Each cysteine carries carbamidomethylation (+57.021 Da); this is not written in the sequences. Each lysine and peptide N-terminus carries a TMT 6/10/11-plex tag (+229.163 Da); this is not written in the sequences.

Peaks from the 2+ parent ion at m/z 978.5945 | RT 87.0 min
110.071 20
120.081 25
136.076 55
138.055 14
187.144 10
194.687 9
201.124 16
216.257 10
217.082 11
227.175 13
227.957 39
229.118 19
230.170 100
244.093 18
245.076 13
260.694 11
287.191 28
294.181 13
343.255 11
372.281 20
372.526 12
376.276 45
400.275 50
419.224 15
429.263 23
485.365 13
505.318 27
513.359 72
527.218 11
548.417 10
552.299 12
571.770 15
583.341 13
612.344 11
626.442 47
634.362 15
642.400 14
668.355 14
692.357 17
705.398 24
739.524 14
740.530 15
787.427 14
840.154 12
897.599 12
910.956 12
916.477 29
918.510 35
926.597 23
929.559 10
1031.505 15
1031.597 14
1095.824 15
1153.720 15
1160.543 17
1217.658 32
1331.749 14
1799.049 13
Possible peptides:
1) GIILIGEIGGVAEEK (99%)
Modified residues: only the fixed ones; Theoretical neutral mass: 1955.1709 Da; Mass error: +1.8 ppm; Bonds covered: 11 of 14; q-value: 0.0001; Source protein: Succinate--CoA ligase [ADP/GDP-forming] subunit alpha, mitochondrial (Scsalpha1, Q94522); Taxon: Drosophila melanogaster; Order taken from the database: G6-E7, G9-V11
Annotated peaks: 230.170 [whole tag] | 287.191 [b1] | 372.281 [a2] | 376.276 [y1] | 400.275 [b2] | 485.365 [a3] | 505.318 [y2] | 513.359 [b3] | 626.442 [b4] | 634.362 [y3] | 705.398 [y4] | 739.524 [b5] | 918.510 [y7] | 1031.597 [y8] | 1217.658 [y10]

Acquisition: This one is from Drosophila melanogaster. Conditions of this sample: material: embryos; time: 18-24 h after egg laying; extract: anti-HA immunoprecipitation; mixed conditions: BRWD3-HA IP and Oregon-R control IP, 3 replicates each. The digest was prepared with trypsin. Setup: Orbitrap Fusion, HCD.